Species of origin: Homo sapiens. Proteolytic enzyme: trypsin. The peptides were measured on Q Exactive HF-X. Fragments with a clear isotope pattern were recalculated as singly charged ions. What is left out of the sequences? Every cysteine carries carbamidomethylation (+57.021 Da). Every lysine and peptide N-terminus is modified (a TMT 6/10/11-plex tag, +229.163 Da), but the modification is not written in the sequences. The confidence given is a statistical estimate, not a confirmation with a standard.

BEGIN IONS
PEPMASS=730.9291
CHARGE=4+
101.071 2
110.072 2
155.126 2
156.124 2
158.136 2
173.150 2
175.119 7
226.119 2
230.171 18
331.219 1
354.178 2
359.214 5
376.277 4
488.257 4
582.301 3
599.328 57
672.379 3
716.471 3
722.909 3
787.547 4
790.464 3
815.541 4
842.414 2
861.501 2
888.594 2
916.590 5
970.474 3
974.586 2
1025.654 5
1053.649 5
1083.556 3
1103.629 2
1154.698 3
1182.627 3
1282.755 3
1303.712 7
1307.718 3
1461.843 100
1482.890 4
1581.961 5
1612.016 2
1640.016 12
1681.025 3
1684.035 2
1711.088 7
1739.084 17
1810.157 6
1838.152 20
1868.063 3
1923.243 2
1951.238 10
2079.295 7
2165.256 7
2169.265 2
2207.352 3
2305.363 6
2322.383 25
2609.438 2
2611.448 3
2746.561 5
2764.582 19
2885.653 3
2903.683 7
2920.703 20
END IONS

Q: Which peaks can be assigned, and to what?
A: 175.119 -> y1 +R | 599.328 -> y5 | 842.414 -> y7 +QD | 970.474 -> y8 +Q | 1083.556 -> y9 +L | 1182.627 -> y10 +V | 1868.063 -> y14 | 359.214 -> b1 +E | 716.471 -> b2 +K | 815.541 -> b3 +V | 916.590 -> b4 +T | 1053.649 -> b5 +H | 1154.698 -> b6 +T | 1282.755 -> b7 +Q | 1640.016 -> b8 +K | 1739.084 -> b9 +V | 1838.152 -> b10 +V | 1951.238 -> b11 +L | 2079.295 -> b12 +Q | 2207.352 -> b13 +Q | 2322.383 -> b14 +D | 582.301 -> y5-NH3 | 2305.363 -> b14-NH3 | 331.219 -> a1 | 787.547 -> a3 | 888.594 -> a4 | 1025.654 -> a5 | 1612.016 -> a8 | 1711.088 -> a9 | 1810.157 -> a10 | 1923.243 -> a11 | 2920.703 -> parent | 226.119 -> int PQ | 354.178 -> int PQQ | 101.071 -> imm. Q | 110.072 -> imm. H | 230.171 -> cleaved tag

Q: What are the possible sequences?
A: EKVTHTQKVVLQQDPQQAR (prob. 99%)

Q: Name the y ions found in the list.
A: y1, y5, y7, y8, y9, y10 and y14.

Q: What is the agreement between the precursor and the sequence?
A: Calculated m/z 730.9288 implies an error of +0.3 ppm.

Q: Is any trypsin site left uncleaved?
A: 2, C-terminal to K2 and K8.